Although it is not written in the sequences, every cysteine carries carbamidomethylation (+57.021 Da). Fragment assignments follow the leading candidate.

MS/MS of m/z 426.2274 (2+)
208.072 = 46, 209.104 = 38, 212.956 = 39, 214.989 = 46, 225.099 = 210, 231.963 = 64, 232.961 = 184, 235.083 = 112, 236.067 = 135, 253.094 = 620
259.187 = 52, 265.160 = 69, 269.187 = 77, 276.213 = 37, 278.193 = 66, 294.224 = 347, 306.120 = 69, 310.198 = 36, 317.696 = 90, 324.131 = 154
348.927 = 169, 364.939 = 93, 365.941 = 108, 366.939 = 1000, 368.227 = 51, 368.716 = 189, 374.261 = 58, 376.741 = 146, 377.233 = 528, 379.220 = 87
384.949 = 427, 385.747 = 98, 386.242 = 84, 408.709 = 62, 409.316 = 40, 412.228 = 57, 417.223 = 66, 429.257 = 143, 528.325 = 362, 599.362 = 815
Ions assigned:
429.26  y3 +FTR[Label:13C(6)]
528.33  y4 +V
599.36  y5 +A
368.72  y6(2+) +H
253.09  b2 +DH
324.13  b3 +A
265.16  y2-NH3
412.23  y3-NH3
235.08  b2-H2O
306.12  b3-H2O
225.10  a2
417.22  precursor-H2O(2+)
209.10  internal HA
Putative peptide: DHAVFTR[Label:13C(6)] 0.99
Calculated monoisotopic mass: 850.4393 Da | Mass error: +1.1 ppm | Backbone bonds with an ion: 4 of 6 | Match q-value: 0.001 | Protein: DnaJ homolog subfamily A member 1 (DNAJA1, P31689) | Observed mass: 850.440 Da

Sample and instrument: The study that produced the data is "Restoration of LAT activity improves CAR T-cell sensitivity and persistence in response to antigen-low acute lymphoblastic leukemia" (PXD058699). In terms of species, the sample is from Homo sapiens. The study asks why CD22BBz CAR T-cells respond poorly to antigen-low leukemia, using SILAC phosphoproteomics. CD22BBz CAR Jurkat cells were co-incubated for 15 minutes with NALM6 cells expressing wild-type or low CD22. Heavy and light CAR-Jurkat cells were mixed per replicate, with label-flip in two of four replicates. Experimental condition: strain: Jurkat (CD22BBz CAR clone) co-incubated with NALM6; material: cells; time: 15 min co-incubation; extract: phosphopeptides (TiO2 and Fe-NTA enrichment); fraction: high pH fraction 11. Peptides were produced with trypsin as the protease. Tandem mass spectra were obtained on Q Exactive HF-X by means of HCD fragmentation.